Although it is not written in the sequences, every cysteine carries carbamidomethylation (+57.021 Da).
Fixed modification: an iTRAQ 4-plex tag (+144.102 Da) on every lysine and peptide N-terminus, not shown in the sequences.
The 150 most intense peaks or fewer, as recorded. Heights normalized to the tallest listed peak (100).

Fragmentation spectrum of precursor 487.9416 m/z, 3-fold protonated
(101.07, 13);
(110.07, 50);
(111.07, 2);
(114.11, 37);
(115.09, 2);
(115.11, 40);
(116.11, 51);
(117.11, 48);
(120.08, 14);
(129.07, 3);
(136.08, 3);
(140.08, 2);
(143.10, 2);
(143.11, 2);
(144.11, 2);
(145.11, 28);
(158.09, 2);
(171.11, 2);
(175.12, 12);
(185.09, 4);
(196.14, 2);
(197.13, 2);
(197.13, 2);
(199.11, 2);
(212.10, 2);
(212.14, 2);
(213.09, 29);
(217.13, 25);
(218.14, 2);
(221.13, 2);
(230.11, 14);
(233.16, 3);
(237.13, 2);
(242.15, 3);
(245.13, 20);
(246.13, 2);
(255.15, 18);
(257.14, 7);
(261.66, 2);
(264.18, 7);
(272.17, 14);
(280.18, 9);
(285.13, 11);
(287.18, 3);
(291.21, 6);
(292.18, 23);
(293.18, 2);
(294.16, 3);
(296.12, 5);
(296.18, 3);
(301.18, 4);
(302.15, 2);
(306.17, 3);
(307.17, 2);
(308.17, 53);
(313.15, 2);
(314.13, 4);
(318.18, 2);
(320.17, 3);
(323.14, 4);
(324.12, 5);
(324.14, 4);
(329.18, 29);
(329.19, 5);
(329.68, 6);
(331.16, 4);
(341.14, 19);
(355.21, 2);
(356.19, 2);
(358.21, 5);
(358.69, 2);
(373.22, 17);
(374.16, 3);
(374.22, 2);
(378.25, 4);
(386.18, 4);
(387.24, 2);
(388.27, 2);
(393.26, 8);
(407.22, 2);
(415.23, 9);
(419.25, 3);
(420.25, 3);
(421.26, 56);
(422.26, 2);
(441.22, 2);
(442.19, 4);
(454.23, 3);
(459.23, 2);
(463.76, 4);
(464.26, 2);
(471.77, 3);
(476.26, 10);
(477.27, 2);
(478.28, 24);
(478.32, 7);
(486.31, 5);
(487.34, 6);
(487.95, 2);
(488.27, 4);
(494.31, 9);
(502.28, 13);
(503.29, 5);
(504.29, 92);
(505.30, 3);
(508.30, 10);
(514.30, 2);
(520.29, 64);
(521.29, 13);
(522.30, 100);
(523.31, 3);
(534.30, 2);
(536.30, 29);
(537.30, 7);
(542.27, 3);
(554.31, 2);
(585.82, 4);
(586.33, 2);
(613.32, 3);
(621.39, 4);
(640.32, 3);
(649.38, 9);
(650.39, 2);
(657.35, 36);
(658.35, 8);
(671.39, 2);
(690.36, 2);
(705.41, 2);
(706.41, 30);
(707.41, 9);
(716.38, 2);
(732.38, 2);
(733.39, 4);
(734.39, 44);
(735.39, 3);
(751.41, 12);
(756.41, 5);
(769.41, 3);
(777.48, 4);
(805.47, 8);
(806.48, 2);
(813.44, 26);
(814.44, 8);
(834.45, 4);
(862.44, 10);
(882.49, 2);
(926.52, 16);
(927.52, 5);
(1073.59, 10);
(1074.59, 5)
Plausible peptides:
#1 FPFLGVHFTPR 99%
PTMs: only the fixed ones
Formula: C70[13C]3H104N17[15N]O14
Cleavages seen: 10 of 10
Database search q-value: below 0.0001
Protein: L-2-hydroxyglutarate dehydrogenase, mitochondrial (L2hgdh, Q91YP0)
Residues: 309-319
Taxon: Mus musculus
Order not shown by the fragments: none
Peaks accounted for:
520.29	y4
116.11	reporter
110.07	imm H
117.11	reporter
115.11	reporter
114.11	reporter
657.35	y5
706.41	b5
329.18	y5^2
536.30	b3
145.11	tag ion
813.44	y7
292.18	b1
255.15	y2-17
373.22	y3
926.52	y8
120.08	imm F
272.17	y2
521.29	y4 13C
502.28	y4-18
175.12	y1
1073.59	y9
508.30	a3
415.23	int PFLG
707.41	b5 13C
649.38	b4
658.35	y5 13C
814.44	y7 13C
805.47	b6
537.30	b3 13C
264.18	a1
329.68	y5^2 13C
927.52	y8 13C
358.21	int PFL
1074.59	y9 13C
756.41	y6
621.39	a4
386.18	int HFT
463.76	y8^2
777.48	a6
585.82	y10^2
294.16	int GVH
320.17	y5-18^2
640.32	y5-17
471.77	b7^2
487.95	precursor^3
806.48	b6 13C
356.19	y3-17
158.09	y1-17
374.22	y3 13C
407.22	y7^2
464.26	y8^2 13C
293.18	b1 13C
318.18	int FLG
586.33	y10^2 13C
111.07	imm H 13C
441.22	int GVHF
355.21	y3-18
514.30	int PFLGV
650.39	b4 13C

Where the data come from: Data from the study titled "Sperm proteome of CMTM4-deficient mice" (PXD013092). Sample source (organism): Mus musculus. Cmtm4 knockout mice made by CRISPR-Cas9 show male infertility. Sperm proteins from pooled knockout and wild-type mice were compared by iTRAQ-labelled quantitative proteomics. The sample: material: sperm; itraq mix: Cmtm4 knockout and wild type. Digestion protease: trypsin. Measurements were performed with Q Exactive as the instrument.